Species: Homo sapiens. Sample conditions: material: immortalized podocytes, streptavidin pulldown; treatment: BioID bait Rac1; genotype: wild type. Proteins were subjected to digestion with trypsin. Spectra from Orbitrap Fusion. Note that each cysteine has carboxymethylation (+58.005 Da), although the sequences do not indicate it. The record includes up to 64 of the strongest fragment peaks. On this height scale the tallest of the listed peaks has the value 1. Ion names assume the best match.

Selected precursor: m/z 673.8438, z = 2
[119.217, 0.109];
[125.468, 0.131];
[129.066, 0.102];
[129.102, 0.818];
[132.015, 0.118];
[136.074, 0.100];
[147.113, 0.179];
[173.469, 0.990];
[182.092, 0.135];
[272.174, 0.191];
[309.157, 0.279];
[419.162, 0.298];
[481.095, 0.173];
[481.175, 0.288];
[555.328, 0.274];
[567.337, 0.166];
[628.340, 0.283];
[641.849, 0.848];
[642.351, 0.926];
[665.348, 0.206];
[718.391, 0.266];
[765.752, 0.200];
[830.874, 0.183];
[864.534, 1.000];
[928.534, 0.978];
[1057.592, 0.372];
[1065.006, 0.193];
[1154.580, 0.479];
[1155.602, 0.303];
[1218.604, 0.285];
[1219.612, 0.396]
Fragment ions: 272.174 y2 +PR; 718.391 y6; 928.534 y8 +PI; 1057.592 y9 +E; 1218.604 y10 +C; 419.162 b3 +KCE; 555.328 y5-CH4SO; 864.534 y8-CH4SO; 1154.580 b10-H2O; 641.849 precursor-CH4SO++; 665.348 precursor-NH3++; 642.351 precursor-CH4SO++ M+1; 1219.612 y10 M+1
Top hit: KCEPIVM[+15.9949]TVPR
Chance of being right: 99%
Formula: C57H99N15O18S2
Calculated mass: 1345.6734 Da
Precursor error: -0.3 ppm
Bond coverage: 5 of 10
From protein: Coronin-1B (CORO1B, Q9BR76)
Residues: 344-354
Order not fixed by the main ion series: P4-I5, V6-V9, P10-R11